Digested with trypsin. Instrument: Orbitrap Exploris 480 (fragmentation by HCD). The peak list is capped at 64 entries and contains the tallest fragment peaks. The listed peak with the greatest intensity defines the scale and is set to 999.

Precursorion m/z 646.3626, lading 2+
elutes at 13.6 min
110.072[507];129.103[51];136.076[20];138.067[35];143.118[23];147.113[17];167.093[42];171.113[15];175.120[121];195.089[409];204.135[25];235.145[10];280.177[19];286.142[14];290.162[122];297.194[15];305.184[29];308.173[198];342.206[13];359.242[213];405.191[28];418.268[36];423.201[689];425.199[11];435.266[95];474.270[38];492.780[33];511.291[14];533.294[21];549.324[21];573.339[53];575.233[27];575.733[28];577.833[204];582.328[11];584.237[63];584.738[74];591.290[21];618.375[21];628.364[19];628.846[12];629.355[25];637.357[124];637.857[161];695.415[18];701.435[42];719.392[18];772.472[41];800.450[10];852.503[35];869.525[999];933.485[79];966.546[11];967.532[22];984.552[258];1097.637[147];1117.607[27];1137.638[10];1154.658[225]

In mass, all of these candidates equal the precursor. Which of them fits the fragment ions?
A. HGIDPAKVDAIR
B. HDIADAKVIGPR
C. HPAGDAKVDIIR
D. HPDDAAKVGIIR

Best fit: A
Ion types: b and y; matched: 21 for A, 4 for B, 4 for C and 4 for D.

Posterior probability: 0.99
Peak annotations:
  175.120 y1
  359.242 y3
  474.270 y4
  573.339 y5
  701.435 y6
  772.472 y7
  869.525 y8
  435.266 y8(2+)
  984.552 y9
  492.780 y9(2+)
  1097.637 y10
  549.324 y10(2+)
  1154.658 y11
  577.833 y11(2+)
  195.089 b2
  308.173 b3
  423.201 b4
  591.290 b6
  719.392 b7
  933.485 b9
  1117.607 b11
  852.503 y8-17
  966.546 y9-18
  967.532 y9-17
  1137.638 y11-17
  290.162 b3-18
  405.191 b4-18
  800.450 b8-18
  167.093 a2
  280.177 a3
  637.357 prec-18(2+)
  143.118 GI-28 internal
  171.113 GI internal
  286.142 GID internal
  297.194 PAK internal
  511.291 PAKVD internal
  582.328 PAKVDA internal
  110.072 imm H
  637.857 prec-18(2+) 13C